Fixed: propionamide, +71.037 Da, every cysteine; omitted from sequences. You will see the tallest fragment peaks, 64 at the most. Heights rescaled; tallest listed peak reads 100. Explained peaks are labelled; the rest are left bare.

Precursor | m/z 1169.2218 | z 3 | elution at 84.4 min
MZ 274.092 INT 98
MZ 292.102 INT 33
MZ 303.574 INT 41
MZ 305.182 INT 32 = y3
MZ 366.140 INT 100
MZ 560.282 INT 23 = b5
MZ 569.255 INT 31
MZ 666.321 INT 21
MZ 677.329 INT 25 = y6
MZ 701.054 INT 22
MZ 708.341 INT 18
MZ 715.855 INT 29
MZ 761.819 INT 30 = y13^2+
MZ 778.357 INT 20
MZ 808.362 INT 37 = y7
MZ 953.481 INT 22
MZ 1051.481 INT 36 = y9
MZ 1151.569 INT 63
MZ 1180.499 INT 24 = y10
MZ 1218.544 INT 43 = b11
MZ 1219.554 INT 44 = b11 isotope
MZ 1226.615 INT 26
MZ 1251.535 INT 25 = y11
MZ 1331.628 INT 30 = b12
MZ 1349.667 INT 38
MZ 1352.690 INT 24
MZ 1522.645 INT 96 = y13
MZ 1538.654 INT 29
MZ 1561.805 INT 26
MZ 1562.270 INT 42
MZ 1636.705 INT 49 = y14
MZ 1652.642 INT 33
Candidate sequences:
1) FALNNPEM[Oxidation]VEGLVLINVNPCAEGWMDWAASK | high
Modified residues: oxidation on M8
Elemental formula: C156H237N39O47S3
Calculated monoisotopic mass: 3504.6516 Da
Observed mass: 3504.644 Da

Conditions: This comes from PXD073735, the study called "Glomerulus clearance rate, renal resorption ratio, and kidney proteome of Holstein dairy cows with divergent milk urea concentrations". Sample source (organism): Bos taurus. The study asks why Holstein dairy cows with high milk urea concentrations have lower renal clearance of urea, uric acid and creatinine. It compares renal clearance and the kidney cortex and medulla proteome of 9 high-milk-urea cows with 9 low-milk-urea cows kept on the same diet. The sample: strain: German Holstein; material: kidney cortex and medulla; medium: total mixed ration, 15% crude protein. Protein cleavage by trypsin. The mass spectrometer used for acquisition was Q Exactive HF.